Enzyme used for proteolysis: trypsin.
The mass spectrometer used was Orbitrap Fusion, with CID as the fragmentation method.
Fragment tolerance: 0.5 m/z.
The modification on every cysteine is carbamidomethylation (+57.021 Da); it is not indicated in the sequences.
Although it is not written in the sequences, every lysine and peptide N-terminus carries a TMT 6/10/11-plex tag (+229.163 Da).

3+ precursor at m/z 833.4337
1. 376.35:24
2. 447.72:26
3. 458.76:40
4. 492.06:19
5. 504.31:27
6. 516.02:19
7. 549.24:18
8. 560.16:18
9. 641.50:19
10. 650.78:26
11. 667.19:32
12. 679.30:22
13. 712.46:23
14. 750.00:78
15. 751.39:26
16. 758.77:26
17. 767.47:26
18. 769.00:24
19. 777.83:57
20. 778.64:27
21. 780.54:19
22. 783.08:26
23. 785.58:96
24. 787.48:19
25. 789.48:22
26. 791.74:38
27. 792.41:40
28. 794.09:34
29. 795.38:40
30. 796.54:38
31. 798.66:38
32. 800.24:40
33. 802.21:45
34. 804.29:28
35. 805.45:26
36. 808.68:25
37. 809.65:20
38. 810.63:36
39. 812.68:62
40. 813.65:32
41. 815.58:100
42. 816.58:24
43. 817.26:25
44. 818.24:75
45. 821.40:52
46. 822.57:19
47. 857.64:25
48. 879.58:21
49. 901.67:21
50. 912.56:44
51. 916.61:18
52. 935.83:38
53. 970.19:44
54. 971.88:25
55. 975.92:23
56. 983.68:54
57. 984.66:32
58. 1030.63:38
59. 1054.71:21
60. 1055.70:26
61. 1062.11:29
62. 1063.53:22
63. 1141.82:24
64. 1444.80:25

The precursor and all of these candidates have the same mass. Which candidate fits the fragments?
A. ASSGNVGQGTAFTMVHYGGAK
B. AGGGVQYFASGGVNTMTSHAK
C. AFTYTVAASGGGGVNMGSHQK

Candidate C. How many b and y ions does each candidate match? 7 for A, 4 for B and 22 for C.

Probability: 99%
Explained peaks: 785.58 = y5 | 983.68 = b7 | 912.56 = b6 | 792.41 = b15^2+ | 1030.63 = y7 | 794.09 = y15^2+ | 984.66 = b7 isotope | 1062.11 = b20^2+ | 504.31 = y2 | 650.78 = y18^3+ or y11^2+ | 758.77 = y14^2+ | 767.47 = y5-H2O | 783.08 = b15-H2O^2+ | 857.64 = b16^2+ | 1444.80 = y13 | 1141.82 = b9 | 376.35 = y1 | 712.46 = b4 | 975.92 = y18^2+ | 1054.71 = b8 | 641.50 = y3 | 516.02 = y7^2+ | 916.61 = y6